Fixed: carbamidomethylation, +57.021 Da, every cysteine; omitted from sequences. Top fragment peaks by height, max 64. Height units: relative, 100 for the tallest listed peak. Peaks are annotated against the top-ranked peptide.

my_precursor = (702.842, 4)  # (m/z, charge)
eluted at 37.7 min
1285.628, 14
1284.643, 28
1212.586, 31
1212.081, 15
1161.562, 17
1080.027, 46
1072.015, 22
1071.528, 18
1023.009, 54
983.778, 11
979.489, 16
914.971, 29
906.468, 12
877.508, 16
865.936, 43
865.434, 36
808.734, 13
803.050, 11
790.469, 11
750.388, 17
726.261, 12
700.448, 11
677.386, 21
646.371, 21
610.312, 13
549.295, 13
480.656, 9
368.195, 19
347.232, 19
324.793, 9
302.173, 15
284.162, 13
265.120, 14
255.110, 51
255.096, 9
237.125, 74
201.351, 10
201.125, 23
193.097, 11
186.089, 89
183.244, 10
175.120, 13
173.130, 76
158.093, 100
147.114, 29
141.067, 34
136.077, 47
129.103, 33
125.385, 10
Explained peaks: 129.103 [y1-H2O], 136.077 [imm(Y)], 147.114 [y1], 158.093 [a2], 173.130 [internal SI-CO], 186.089 [b2], 201.125 [internal SI], 237.125 [internal TY-CO], 255.110 [b3-H2O], 265.120 [internal TY], 284.162 [internal SIT-H2O], 302.173 [internal SIT], 347.232 [y3], 368.195 [b4-H2O], 549.295 [y5], 610.312 [y16+++], 677.386 [y6], 750.388 [y13++], 790.469 [y7], 865.434 [y15++], 865.936 [y15++ 13C], 877.508 [y8], 914.971 [y16++], 979.489 [y17++], 1023.009 [y18++], 1071.528 [y19-NH3++], 1080.027 [y19++], 1161.562 [y20++], 1212.081 [y21++], 1212.586 [y21++ 13C], 1284.643 [y11]
Proposed peptides:
1. NASITYNSEVTESKYEDSLKSDSIK 99%
Mods: none
Molecular formula: C119H190N30O48
Monoisotopic mass: 2807.3349 Da
Share of listed intensity explained: 81%
Bonds covered: 16 of 24
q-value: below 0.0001
Organism: Trichoplusia ni
Precursor neutral mass: 2807.339 Da
Order taken from the database: N1-A2, S3-I4, T11-E12, S13-K14, Y15-D17, S21-D22, S23-I24

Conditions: The specimen is from Trichoplusia ni. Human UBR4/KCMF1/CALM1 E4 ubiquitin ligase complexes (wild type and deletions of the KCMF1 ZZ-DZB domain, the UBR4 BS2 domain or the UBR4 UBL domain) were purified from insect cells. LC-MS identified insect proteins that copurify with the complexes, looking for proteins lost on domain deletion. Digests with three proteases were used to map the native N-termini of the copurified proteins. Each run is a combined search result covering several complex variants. Experimental condition: strain: High Five cells; material: purified recombinant human UBR4/KCMF1/CALM1 complex with copurified insect proteins; extract: HisTrap affinity and size-exclusion purification. Peptides were produced with trypsin as the protease. The peptide ions were fragmented by HCD; the mass spectrometer was Orbitrap Exploris 480.